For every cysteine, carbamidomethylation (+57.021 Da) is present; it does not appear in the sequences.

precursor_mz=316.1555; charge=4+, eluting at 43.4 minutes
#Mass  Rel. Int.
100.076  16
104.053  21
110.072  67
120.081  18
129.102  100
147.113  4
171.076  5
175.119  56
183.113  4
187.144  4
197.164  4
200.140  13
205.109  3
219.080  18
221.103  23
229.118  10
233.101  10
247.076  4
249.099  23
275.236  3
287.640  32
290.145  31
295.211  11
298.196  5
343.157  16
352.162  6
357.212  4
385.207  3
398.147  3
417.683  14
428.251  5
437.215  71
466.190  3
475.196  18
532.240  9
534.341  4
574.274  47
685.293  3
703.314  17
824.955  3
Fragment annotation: 104.053 [imm(M)], 110.072 [imm(H)], 120.081 [imm(F)], 175.119 [y1], 183.113 [b2-NH3], 200.140 [b2], 219.080 [int. DM-CO], 229.118 [int. LD], 247.076 [int. DM], 287.640 [y4²⁺], 290.145 [y2], 295.211 [b3-H2O], 343.157 [y5-H2O²⁺], 352.162 [y5²⁺], 357.212 [int. KLD], 398.147 [int. MEH], 417.683 [y6²⁺], 428.251 [b4], 437.215 [y3], 466.190 [y7-H2O²⁺], 475.196 [y7²⁺], 574.274 [y4], 703.314 [y5]
Shortlist:
#1 AKLDMEHFDR (confident, 99%)
Elemental formula: C54H84N16O17S
Calculated mass: 1260.5921 Da
Intensity explained: 69%
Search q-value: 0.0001
Protein: Bifunctional DNA-directed RNA polymerase subunit beta-beta' (rpoBC, O25806)
Species: Helicobacter pylori

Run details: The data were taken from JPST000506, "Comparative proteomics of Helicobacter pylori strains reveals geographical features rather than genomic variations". Recorded for this sample: organism: Helicobacter pylori. The proteins had been digested by trypsin.